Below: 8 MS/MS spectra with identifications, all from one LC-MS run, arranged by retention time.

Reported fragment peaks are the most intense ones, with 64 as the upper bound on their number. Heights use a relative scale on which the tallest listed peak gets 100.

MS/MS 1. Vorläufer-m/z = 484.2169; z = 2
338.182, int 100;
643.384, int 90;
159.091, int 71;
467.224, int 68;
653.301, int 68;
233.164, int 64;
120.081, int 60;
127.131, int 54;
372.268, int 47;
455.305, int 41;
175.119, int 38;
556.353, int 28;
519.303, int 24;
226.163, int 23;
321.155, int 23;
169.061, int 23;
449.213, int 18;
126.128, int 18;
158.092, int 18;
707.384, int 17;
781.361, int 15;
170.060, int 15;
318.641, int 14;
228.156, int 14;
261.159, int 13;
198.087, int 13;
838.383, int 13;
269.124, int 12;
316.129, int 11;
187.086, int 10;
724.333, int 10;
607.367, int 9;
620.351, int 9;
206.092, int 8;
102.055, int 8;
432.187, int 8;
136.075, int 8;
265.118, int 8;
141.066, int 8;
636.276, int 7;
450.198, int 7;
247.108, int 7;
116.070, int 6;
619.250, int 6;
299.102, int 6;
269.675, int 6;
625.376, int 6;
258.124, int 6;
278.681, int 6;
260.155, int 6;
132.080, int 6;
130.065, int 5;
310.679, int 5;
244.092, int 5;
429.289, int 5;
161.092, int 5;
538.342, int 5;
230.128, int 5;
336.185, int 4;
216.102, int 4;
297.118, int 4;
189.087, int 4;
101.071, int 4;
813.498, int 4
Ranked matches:
- EGGAWEYR (very high, 99%)
Peak labels: 175.12 (y1) | 338.18 (y2) | 467.22 (y3) | 653.30 (y4) | 724.33 (y5) | 781.36 (y6) | 838.38 (y7) | 244.09 (b3) | 158.09 (y1-NH3) | 321.16 (y2-NH3) | 449.21 (y3-H2O) | 450.20 (y3-NH3) | 636.28 (y4-NH3) | 318.64 (y4-NH3++) | 169.06 (b2-H2O) | 297.12 (b4-H2O) | 102.06 (a1) | 230.13 (int. AW-CO) | 258.12 (int. AW) | 316.13 (int. WE) | 136.08 (immonium Y) | 159.09 (immonium W)

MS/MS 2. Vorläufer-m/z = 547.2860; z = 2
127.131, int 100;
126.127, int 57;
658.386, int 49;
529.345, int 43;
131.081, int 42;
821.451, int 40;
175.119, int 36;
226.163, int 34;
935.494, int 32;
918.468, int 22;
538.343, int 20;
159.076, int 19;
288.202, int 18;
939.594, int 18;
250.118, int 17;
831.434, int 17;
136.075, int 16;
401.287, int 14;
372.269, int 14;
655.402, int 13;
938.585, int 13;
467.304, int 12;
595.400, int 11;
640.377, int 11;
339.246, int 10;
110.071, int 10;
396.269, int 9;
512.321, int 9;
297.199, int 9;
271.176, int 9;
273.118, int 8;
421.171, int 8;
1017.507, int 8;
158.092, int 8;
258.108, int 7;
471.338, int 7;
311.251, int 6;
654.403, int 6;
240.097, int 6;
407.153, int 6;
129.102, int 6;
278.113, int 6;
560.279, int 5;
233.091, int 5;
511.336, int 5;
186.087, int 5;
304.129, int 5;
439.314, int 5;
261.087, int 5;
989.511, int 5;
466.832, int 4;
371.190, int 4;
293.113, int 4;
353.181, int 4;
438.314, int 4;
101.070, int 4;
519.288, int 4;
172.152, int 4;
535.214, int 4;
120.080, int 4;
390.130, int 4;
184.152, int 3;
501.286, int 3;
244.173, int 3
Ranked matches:
- SANYEQILR (very high, 99%)
Peak labels: 175.12 (y1) | 288.20 (y2) | 401.29 (y3) | 529.35 (y4) | 658.39 (y5) | 821.45 (y6) | 935.49 (y7) | 159.08 (b2) | 273.12 (b3) | 158.09 (y1-NH3) | 271.18 (y2-NH3) | 511.34 (y4-H2O) | 512.32 (y4-NH3) | 640.38 (y5-H2O) | 918.47 (y7-NH3) | 989.51 (y8-NH3) | 131.08 (a2) | 186.09 (int. AN) | 240.10 (int. EQ-H2O) | 250.12 (int. NY-CO) | 258.11 (int. EQ) | 278.11 (int. NY) | 293.11 (int. YE) | 353.18 (int. EQI-H2O) | 371.19 (int. EQI) | 407.15 (int. NYE) | 421.17 (int. YEQ) | 535.21 (int. NYEQ) | 101.07 (immonium Q) | 136.08 (immonium Y)

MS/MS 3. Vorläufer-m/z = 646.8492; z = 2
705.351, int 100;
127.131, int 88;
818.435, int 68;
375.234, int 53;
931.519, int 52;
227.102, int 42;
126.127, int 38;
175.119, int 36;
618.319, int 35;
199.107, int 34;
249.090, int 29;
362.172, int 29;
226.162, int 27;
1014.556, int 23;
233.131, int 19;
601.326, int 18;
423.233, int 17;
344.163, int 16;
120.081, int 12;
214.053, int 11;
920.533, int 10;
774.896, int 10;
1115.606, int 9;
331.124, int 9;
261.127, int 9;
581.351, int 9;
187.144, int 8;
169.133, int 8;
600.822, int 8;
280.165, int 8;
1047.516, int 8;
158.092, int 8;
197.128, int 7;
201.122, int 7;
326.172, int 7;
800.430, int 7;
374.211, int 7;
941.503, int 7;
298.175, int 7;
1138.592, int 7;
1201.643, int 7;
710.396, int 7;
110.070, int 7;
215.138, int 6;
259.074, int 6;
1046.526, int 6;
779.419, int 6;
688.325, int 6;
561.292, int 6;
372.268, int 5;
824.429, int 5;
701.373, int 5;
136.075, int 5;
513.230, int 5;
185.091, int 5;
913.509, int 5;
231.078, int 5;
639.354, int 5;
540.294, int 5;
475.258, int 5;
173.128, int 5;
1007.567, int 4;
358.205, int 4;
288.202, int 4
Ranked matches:
- ITM(+15.99)LLSGADSIR (very high, 99%)
Peak labels: 175.12 (y1) | 288.20 (y2) | 375.23 (y3) | 561.29 (y5) | 618.32 (y6) | 705.35 (y7) | 818.44 (y8) | 931.52 (y9) | 215.14 (b2) | 362.17 (b3) | 475.26 (b4) | 158.09 (y1-NH3) | 358.21 (y3-NH3) | 688.33 (y7-NH3) | 800.43 (y8-H2O) | 913.51 (y9-H2O) | 1014.56 (y10-CH4SO) | 1115.61 (y11-CH4SO) | 197.13 (b2-H2O) | 298.18 (b3-CH4SO) | 344.16 (b3-H2O) | 187.14 (a2) | 173.13 (int. LS-CO) | 201.12 (int. LS) | 231.08 (int. TM(+15.99)-H2O) | 233.13 (int. M(+15.99)L-CO) | 249.09 (int. TM(+15.99)) | 261.13 (int. M(+15.99)L) | 331.12 (int. SGAD) | 374.21 (int. M(+15.99)LL)

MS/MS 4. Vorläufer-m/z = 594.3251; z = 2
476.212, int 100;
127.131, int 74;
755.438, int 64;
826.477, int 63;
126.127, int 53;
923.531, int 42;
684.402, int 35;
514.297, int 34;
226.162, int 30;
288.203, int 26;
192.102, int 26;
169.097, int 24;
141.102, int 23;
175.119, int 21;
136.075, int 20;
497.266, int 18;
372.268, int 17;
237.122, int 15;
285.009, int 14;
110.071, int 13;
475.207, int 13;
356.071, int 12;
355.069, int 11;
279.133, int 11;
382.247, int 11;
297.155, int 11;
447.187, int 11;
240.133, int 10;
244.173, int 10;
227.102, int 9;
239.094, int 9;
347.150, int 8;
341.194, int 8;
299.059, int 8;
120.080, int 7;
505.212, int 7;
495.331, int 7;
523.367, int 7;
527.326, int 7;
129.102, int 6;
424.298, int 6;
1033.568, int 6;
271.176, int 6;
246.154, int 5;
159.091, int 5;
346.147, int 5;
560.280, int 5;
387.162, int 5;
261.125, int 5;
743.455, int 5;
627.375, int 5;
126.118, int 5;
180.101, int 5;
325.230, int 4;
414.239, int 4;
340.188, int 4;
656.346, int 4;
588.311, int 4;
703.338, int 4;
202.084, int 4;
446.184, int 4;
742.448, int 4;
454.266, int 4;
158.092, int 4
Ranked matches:
- YTPAAGLPELR (very high, 99%)
Peak labels: 175.12 (y1) | 288.20 (y2) | 514.30 (y4) | 627.38 (y5) | 684.40 (y6) | 755.44 (y7) | 826.48 (y8) | 923.53 (y9) | 158.09 (y1-NH3) | 271.18 (y2-NH3) | 497.27 (y4-NH3) | 237.12 (a2) | 240.13 (int. PAA) | 297.16 (int. PAAG) | 340.19 (int. LPE) | 136.08 (immonium Y)

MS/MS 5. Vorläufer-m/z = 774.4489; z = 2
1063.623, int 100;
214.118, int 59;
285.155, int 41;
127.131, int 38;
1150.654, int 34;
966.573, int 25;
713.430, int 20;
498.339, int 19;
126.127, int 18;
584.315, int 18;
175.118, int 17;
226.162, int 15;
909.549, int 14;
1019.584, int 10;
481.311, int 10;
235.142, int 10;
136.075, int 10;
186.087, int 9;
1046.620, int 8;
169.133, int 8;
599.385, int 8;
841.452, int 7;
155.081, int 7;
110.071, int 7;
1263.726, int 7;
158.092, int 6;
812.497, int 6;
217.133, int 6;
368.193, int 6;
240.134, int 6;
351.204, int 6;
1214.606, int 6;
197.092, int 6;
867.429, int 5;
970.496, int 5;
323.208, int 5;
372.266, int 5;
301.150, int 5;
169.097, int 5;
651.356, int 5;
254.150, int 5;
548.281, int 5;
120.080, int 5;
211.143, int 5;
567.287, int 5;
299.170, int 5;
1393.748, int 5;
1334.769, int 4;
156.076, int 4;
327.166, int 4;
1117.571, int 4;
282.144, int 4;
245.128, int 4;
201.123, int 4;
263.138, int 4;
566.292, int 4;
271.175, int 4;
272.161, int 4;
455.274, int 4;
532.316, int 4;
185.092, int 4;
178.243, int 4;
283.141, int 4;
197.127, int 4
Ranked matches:
- VNALSPGPVNTPLLR (very high, 99%)
Peak labels: 175.12 (y1) | 498.34 (y4) | 599.39 (y5) | 713.43 (y6) | 812.50 (y7) | 909.55 (y8) | 455.27 (y8++) | 966.57 (y9) | 1063.62 (y10) | 532.32 (y10++) | 1150.65 (y11) | 1334.77 (y13) | 214.12 (b2) | 285.16 (b3) | 158.09 (y1-NH3) | 271.18 (y2-NH3) | 481.31 (y4-NH3) | 197.09 (b2-NH3) | 155.08 (int. PG) | 169.13 (int. PV-CO) | 185.09 (int. SP) | 186.09 (int. NA) | 197.13 (int. PV) | 201.12 (int. LS) | 211.14 (int. PL) | 254.15 (int. GPV) | 272.16 (int. ALS) | 299.17 (int. NAL) | 351.20 (int. PGPV) | 368.19 (int. GPVN) | 566.29 (int. PGPVNT)

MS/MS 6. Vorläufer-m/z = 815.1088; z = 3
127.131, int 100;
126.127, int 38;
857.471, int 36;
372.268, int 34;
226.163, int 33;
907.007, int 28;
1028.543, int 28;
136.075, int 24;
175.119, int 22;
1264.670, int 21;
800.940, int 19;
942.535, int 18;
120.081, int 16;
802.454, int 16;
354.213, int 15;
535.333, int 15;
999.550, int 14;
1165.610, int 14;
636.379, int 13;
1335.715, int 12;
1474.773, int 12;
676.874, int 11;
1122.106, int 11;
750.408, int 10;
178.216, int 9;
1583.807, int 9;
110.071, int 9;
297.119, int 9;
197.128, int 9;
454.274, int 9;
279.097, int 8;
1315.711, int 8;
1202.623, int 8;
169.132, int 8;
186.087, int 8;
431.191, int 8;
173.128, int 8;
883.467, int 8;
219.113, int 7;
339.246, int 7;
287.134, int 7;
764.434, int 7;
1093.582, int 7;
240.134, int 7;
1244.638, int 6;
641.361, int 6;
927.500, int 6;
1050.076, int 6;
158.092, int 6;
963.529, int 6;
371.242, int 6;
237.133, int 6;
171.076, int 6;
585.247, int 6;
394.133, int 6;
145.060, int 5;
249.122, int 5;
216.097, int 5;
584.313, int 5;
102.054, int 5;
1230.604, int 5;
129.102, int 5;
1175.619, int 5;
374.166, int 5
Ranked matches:
- ISGSTNAVITFAPRPEFGQVPVR (very high, 99%)
Peak labels: 175.12 (y1) | 371.24 (y3) | 802.45 (y7) | 1028.54 (y9) | 641.36 (y11++) | 676.87 (y12++) | 750.41 (y13++) | 800.94 (y14++) | 857.47 (y15++) | 907.01 (y16++) | 942.54 (y17++) | 999.55 (y18++) | 1050.08 (y19++) | 1093.58 (y20++) | 1122.11 (y21++) | 1165.61 (y22++) | 158.09 (y1-NH3) | 354.21 (y3-NH3) | 584.31 (y10-NH3++) | 1264.67 (y11-NH3) | 1335.72 (y12-NH3) | 1583.81 (y14-NH3) | 240.13 (b3-H2O) | 173.13 (a2) | 145.06 (int. SG) | 169.13 (int. VP-CO) | 186.09 (int. NA) | 197.13 (int. VP) | 216.10 (int. TN) | 219.11 (int. FA) | 249.12 (int. TF) | 287.13 (int. TNA) | 374.17 (int. STNA) | 431.19 (int. PEFG) | 102.05 (immonium E) | 120.08 (immonium F)

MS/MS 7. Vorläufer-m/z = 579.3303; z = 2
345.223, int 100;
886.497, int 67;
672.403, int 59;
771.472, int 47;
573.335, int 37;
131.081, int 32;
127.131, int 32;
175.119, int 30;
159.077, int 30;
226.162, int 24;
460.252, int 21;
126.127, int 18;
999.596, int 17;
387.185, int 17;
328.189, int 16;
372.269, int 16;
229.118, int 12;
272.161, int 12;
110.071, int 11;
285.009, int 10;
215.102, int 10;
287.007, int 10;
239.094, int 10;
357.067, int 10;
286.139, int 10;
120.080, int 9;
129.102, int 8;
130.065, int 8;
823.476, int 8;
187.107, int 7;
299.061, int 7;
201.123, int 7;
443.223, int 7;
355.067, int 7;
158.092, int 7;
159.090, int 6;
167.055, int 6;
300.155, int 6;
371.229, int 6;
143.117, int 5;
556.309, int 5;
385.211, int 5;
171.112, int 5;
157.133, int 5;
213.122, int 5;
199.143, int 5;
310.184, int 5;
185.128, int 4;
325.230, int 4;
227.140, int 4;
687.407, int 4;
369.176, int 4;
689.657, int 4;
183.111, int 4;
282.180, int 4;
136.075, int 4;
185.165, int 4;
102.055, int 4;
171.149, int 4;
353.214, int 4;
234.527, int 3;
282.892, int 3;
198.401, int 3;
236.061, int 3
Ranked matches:
- SALDVVLDGLR (very high, 99%)
Peak labels: 175.12 (y1) | 345.22 (y3) | 460.25 (y4) | 573.34 (y5) | 672.40 (y6) | 771.47 (y7) | 886.50 (y8) | 159.08 (b2) | 272.16 (b3) | 387.19 (b4) | 158.09 (y1-NH3) | 443.22 (y4-NH3) | 556.31 (y5-NH3) | 328.19 (y6-NH3++) | 369.18 (b4-H2O) | 131.08 (a2) | 143.12 (int. GL-CO) | 157.13 (int. AL-CO) | 171.11 (int. GL) | 171.15 (int. VV-CO) | 185.13 (int. AL) | 187.11 (int. DV-CO) | 199.14 (int. VV) | 201.12 (int. LD-CO) | 215.10 (int. DV) | 229.12 (int. LD) | 286.14 (int. LDG) | 300.16 (int. ALD)

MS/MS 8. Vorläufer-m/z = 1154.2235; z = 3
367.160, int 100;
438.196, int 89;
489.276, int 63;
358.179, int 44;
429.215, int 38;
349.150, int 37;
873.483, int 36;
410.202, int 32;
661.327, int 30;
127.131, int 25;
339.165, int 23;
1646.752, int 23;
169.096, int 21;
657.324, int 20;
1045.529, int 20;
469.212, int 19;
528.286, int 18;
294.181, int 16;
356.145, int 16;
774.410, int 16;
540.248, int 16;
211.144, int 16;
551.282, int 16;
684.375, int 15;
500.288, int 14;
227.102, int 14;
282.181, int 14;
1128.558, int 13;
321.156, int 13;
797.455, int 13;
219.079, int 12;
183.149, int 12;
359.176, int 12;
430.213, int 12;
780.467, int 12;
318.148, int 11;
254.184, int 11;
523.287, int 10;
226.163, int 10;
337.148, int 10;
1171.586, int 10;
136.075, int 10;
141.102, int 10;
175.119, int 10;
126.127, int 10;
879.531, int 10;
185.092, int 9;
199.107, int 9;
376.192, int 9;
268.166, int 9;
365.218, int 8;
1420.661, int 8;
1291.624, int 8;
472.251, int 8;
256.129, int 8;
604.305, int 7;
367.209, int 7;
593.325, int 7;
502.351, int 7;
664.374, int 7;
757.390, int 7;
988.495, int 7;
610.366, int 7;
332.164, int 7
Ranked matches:
- (-17.03)-QASPAILEPLM(+15.99)AVEVTTPEEYM(+15.99)GDVIGDLNSR (high, 90%)
Peak labels: 175.12 (y1) | 376.19 (y3) | 489.28 (y4) | 604.31 (y5) | 661.33 (y6) | 774.41 (y7) | 873.48 (y8) | 988.50 (y9) | 1045.53 (y10) | 367.16 (b4) | 438.20 (b5) | 551.28 (b6) | 664.37 (b7) | 358.18 (y3-H2O) | 472.25 (y4-NH3) | 757.39 (y7-NH3) | 1128.56 (y11-CH4SO) | 1291.62 (y12-CH4SO) | 1420.66 (y13-CH4SO) | 349.15 (b4-H2O) | 339.17 (a4) | 410.20 (a5) | 523.29 (a6) | 141.10 (int. PA-CO) | 169.10 (int. PA) | 183.15 (int. PL-CO) | 185.09 (int. SP) | 199.11 (int. TP) | 211.14 (int. PL) | 219.08 (int. M(+15.99)A) | 227.10 (int. EP) | 256.13 (int. ASP) | 282.18 (int. PAI) | 318.15 (int. M(+15.99)AV) | 332.16 (int. LM(+15.99)A) | 356.15 (int. PEE) | 429.22 (int. PLM(+15.99)A) | 528.29 (int. PLM(+15.99)AV) | 657.32 (int. PLM(+15.99)AVE) | 136.08 (immonium Y)

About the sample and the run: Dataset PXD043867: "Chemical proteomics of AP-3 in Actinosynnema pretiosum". The specimen is from Actinosynnema pretiosum. Experimental condition: strain: ATCC 31280; material: mycelium cell lysate; genotype: wild type; extract: photoaffinity probe pull-down, streptavidin enrichment; tmt mix: dead-YNE control probe (126) and QG-YNE AP-3 probe (127). Protease: trypsin. Peptides were fragmented with HCD and the spectra were recorded on Orbitrap Fusion Lumos.